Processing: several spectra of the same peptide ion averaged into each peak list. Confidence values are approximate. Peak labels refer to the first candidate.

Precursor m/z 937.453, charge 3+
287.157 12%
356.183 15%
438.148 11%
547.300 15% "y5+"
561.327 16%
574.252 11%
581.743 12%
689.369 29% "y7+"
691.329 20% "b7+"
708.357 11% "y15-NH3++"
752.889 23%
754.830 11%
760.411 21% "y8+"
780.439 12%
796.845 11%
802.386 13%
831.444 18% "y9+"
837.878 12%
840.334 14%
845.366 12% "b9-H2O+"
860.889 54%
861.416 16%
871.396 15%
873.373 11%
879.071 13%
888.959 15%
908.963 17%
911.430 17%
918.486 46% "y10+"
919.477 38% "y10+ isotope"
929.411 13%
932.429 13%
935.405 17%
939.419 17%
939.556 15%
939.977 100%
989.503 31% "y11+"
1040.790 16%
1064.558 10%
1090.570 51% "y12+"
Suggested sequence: IYAQGGTGDATSGGAAENVTASAAAAADITK
Estimated confidence: 90%
Other contenders: n/a
Modifications: none
Molecular formula: C116H188N34O47
Monoisotopic mass: 2809.3366 Da
Intensity explained: 35%
Order taken from the database: I1-T7, G8-V19, A27-K31

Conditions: organism=Zea mays. Note that fragmentation was by CID.